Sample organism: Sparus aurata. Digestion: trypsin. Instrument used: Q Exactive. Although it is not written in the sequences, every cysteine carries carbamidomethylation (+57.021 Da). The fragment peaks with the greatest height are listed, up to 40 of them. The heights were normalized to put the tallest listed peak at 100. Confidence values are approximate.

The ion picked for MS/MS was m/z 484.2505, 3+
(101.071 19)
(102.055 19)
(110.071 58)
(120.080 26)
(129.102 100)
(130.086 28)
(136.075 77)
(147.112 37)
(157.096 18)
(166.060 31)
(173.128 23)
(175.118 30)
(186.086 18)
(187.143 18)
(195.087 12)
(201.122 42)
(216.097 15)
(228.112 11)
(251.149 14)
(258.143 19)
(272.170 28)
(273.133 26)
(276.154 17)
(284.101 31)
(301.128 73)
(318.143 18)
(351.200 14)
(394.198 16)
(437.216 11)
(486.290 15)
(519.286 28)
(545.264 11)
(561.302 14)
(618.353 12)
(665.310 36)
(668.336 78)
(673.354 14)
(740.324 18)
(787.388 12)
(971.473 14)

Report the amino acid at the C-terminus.
Lysine, K.

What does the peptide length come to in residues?
A total of 12 residues.

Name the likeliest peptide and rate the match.
* LSQSEKLPYEEK 0.99

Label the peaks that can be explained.
immonium Q at 101.071, immonium E at 102.055, y(1)-18 at 129.102, y(1)-17 at 130.086, immonium Y at 136.075, y(1) at 147.112, a(2) at 173.128, b(2) at 201.122, y(2)-18 at 258.143, y(2) at 276.154, y(5) at 665.310, b(6) at 673.354

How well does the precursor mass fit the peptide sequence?
theoretical_mz=484.2523; error=-3.8 ppm.

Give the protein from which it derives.
High mobility group protein B2 (hmgb2b, A0A671UKL0), residues 138 to 149.

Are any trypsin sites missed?
The peptide has 1, after K6.

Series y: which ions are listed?
y1, y2 and y5.